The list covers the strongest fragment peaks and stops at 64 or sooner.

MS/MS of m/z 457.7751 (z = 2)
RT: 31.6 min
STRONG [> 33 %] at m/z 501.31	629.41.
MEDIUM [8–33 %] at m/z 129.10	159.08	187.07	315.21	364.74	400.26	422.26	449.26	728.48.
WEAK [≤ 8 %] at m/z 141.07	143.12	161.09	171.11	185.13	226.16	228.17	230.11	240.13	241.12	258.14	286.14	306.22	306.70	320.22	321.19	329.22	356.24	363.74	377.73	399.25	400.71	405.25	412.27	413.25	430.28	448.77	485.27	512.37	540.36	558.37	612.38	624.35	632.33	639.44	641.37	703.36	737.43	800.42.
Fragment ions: 143.12 (internal AV-28); 159.08 (a2); 161.09 (y2); 171.11 (internal AV); 185.13 (internal LA); 187.07 (b2); 228.17 (internal VK); 258.14 (a3); 286.14 (b3); 306.70 (y6-17^2); 315.21 (y6^2); 321.19 (b6^2); 356.24 (internal KAR); 364.74 (y7^2); 377.73 (b7^2); 400.26 (y8^2); 412.27 (y4-18); 413.25 (b8^2); 430.28 (y4); 448.77 (precursor-18^2); 449.26 (precursor-17^2); 485.27 (b5); 501.31 (y5); 612.38 (y6-17); 624.35 (b6-17); 629.41 (y6); 641.37 (b6); 728.48 (y7); 737.43 (b7-17)
Proposed sequence: DAVKARLAA
Confidence in the match: firm
Calculated monoisotopic mass: 913.5345 Da
Error: +1.2 ppm
Explained intensity: 83%
Backbone bonds with an ion: 8 of 8
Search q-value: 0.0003
Protein's organism: Homo sapiens
Precursor neutral mass: 913.536 Da
Order not fixed by the main ion series: none

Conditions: In terms of species, the sample is from Homo sapiens. Sample conditions: extract: HLA-I bound peptides (immunoprecipitation). A protease was not used on the sample before the peptides were measured. Instrument and fragmentation method: Orbitrap Fusion Lumos, HCD.